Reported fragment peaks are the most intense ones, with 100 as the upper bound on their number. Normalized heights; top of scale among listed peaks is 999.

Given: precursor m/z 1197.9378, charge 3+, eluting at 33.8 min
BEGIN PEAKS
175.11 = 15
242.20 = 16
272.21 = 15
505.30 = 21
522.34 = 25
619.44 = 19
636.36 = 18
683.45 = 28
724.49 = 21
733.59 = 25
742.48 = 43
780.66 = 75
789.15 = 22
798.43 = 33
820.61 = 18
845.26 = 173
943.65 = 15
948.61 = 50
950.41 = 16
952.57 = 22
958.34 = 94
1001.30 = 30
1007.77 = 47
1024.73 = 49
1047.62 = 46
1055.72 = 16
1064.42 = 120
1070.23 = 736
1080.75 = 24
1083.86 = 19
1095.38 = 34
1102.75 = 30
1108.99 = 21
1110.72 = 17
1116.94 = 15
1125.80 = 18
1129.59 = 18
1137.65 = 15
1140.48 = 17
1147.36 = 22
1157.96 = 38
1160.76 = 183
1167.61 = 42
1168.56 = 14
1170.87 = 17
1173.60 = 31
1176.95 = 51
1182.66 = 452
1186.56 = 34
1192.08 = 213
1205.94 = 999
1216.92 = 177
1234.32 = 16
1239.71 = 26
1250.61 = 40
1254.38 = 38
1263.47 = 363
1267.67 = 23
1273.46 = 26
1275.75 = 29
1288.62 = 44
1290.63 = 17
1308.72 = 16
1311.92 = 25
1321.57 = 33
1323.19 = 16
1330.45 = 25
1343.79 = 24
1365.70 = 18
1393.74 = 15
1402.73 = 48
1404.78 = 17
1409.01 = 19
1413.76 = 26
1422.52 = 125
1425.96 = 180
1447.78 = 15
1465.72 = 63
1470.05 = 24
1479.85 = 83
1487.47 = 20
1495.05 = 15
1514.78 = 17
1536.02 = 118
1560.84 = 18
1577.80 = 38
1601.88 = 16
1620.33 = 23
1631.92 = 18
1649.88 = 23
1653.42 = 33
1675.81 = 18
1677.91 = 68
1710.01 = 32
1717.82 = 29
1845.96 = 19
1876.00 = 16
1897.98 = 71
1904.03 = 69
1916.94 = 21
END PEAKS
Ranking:
1. VLD(+57.02)GSGRPIDDGPEIVPEERQDIVGAAINPYSR (50%)
2. (+57.02)-VLDGSGRPIDDGPEIVPEERQDIVGAAINPYSR (5%)
3. something else (45%)
Same sequence; the site is what is uncertain.
Fragment ions, taking the likeliest candidate: 505.30 y4-NH3 | 522.34 y4 | 724.49 b7-H2O | 733.59 b14++ | 742.48 b7 | 780.66 y14++ | 845.26 y15++ | 948.61 y9 | 958.34 y17++ | 1007.77 y18++ | 1047.62 y10 | 1064.42 y19++ | 1070.23 y30+++ | 1095.38 b20++ | 1160.76 y11 | 1182.66 b11 | 1192.08 p-H2O+++ | 1205.94 y22++ | 1216.92 b22++ | 1239.71 b12 | 1254.38 y23-H2O++ | 1263.47 y23++ | 1273.46 b23++ | 1275.75 y12 | 1422.52 b27++ | 1425.96 y26++ | 1465.72 b14 | 1536.02 b29++ | 1677.91 b16 | 1897.98 y17-NH3 | 1904.03 b18

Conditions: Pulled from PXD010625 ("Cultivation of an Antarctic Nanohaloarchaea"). The sample: run type: fraction series; organism: Candidatus Nanohaloarchaeum antarcticus with Halorubrum lacusprofundi (enrichment co-culture); material: cells (whole cell protein extract); extract: SDS-PAGE gel slice, in-gel trypsin digest; fraction: gel slice 52-95 kDa. Protease: trypsin. For these measurements the instrument was Orbitrap Fusion Lumos. The fragment scans are low resolution (about ±0.5 m/z).